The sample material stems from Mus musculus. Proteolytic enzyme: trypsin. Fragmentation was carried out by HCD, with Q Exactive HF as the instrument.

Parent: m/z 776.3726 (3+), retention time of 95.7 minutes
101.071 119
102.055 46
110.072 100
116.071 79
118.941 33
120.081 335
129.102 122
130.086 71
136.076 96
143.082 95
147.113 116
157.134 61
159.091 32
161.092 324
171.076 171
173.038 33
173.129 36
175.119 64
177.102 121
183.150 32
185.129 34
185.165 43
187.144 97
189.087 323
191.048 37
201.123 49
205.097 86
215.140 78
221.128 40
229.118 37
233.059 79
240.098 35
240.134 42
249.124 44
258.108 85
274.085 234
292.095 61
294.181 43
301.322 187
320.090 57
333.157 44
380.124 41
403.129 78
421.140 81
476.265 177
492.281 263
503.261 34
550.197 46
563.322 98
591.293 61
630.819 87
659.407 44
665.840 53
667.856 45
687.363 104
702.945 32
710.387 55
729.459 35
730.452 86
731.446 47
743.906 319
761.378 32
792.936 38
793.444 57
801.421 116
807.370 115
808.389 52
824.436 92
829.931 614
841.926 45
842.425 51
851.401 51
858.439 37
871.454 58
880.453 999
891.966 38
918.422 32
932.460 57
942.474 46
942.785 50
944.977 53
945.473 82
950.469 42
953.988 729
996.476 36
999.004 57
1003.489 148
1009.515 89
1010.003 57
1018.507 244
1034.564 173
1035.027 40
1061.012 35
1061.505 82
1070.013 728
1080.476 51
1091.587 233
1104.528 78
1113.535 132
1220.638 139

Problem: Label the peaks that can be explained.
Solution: 175.12 -> y1, 476.27 -> y4, 591.29 -> y5, 807.37 -> y7, 1003.49 -> y9, 1104.53 -> y10, 630.82 -> y11 2+, 687.36 -> y12 2+, 743.91 -> y13 2+, 801.42 -> y14 2+, 829.93 -> y15 2+, 880.45 -> y16 2+, 953.99 -> y17 2+, 1018.51 -> y18 2+, 1070.01 -> y19 2+, 1113.54 -> y20 2+, 189.09 -> b2, 292.10 -> b3, 421.14 -> b4, 871.45 -> y16-H2O 2+, 944.98 -> y17-H2O 2+, 945.47 -> y17-NH3 2+, 1010.00 -> y18-NH3 2+, 1061.01 -> y19-H2O 2+, 1061.51 -> y19-NH3 2+, 171.08 -> b2-H2O, 274.09 -> b3-H2O, 403.13 -> b4-H2O, 550.20 -> b5-H2O, 161.09 -> a2, 173.04 -> int(SC-H2O), 191.05 -> int(SC), 201.12 -> int(DI-CO), 221.13 -> int(FT-CO), 229.12 -> int(DI), 233.06 -> int(CE), 249.12 -> int(FT), 320.09 -> int(SCE), 380.12 -> int(CEF), 102.06 -> E immonium, 120.08 -> F immonium

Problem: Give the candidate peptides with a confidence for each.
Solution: {"TSCEFTGDILRTPVSEDMLGR": "99%"}

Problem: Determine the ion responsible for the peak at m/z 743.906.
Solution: m/z 743.906, ion y13 2+, the last 13 residues (ILRTPVSEDMLGR), charge 2+.